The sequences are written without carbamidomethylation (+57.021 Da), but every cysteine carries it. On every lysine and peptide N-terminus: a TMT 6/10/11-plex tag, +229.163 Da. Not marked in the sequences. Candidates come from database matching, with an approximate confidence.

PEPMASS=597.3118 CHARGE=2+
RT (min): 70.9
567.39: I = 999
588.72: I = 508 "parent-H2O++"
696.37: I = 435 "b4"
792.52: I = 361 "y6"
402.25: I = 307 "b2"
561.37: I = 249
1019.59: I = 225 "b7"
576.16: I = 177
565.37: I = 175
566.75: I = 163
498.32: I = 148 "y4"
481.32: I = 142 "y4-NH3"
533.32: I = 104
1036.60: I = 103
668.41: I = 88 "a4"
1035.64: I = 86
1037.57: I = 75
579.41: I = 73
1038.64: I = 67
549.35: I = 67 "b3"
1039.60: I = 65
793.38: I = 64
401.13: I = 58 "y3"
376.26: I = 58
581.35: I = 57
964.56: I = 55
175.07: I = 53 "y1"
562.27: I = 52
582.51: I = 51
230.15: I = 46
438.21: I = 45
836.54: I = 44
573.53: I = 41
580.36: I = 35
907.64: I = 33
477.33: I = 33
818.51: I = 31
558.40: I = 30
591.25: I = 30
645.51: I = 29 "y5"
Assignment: GDFFPPER, probability 0.99
Chemical formula: C53[13C]4H81N12[15N]O15 | Theoretical neutral mass: 1192.6080 Da | Mass error: +0.9 ppm | Cleavages seen: 5 of 7 | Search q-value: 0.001 | Protein match: Heterogeneous nuclear ribonucleoprotein M (HNRNPM, P52272) | Position in protein: 286-293 | Order not shown by the fragments: G1-D2, P6-E7

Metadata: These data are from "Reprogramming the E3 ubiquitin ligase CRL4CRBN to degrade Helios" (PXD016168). In terms of species, the sample is from Homo sapiens. The sample: run type: fraction series; strain: Jurkat; material: cells; health: T-cell acute lymphoblastic leukemia cell line; time: 4 hours; tmt channels: vehicle (DMSO) x3, ALV1 1 µM, ALV2 1 µM; fraction: 21. Enzyme used for proteolysis: trypsin. MS2 spectra: CID, acquired on Orbitrap Fusion Lumos. The fragment scans are low resolution (about ±0.5 m/z).